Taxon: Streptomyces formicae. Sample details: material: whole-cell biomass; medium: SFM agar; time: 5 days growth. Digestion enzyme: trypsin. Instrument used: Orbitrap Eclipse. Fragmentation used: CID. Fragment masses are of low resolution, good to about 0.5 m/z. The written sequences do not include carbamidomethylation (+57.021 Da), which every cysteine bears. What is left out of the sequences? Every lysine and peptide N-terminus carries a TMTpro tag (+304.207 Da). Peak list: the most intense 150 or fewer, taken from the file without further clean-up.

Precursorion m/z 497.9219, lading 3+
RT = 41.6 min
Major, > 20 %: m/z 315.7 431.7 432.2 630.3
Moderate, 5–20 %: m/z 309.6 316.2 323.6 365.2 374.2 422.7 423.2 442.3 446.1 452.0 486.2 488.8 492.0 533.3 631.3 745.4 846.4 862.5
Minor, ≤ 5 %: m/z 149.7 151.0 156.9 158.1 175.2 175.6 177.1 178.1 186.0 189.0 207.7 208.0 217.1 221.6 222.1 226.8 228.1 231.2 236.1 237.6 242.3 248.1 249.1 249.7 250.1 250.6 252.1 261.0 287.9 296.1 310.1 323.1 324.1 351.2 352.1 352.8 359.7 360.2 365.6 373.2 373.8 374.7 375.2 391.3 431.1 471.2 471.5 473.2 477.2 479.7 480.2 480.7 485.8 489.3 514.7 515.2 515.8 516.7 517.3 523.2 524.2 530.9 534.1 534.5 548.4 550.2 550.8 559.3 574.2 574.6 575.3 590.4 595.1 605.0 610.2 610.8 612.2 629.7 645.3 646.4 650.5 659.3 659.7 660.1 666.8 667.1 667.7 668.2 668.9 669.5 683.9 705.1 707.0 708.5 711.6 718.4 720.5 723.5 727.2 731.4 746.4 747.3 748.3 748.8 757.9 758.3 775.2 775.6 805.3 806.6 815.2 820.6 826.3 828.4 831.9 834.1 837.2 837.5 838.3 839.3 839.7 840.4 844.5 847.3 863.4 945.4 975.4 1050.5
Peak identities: b2^2 = 250.1, y6^2 = 315.7, b3^2 = 323.6, y7^2 = 373.2, b4^2 = 374.2, b5-H2O^2 = 422.7, b5^2 = 431.7, b1 = 442.3, y4 = 446.1, b6^2 = 480.2, precursor-H2O^3 = 492.0, y5 = 533.3, y5+i = 534.1, y6 = 630.3, y6+i = 631.3, b3 = 646.4, b10^2 = 659.3, y7 = 745.4, y7+i = 746.4, y8 = 846.4, y8+i = 847.3, b5 = 862.5, b5+i = 863.4
Proposed peptides:
#1 HGFTDPSAAER	99%
Chemical formula: C58[13C]7H99N17[15N]2O21
Monoisotopic mass: 1490.7438 Da
Cleavages seen: 8 of 10
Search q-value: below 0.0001
Source protein: Bifunctional glutamine synthetase adenylyltransferase/adenylyl-removing enzyme (glnE, A0A291Q631)
Protein positions: 35-45
Taxon: Streptomyces formicae
Measured neutral mass: 1490.744 Da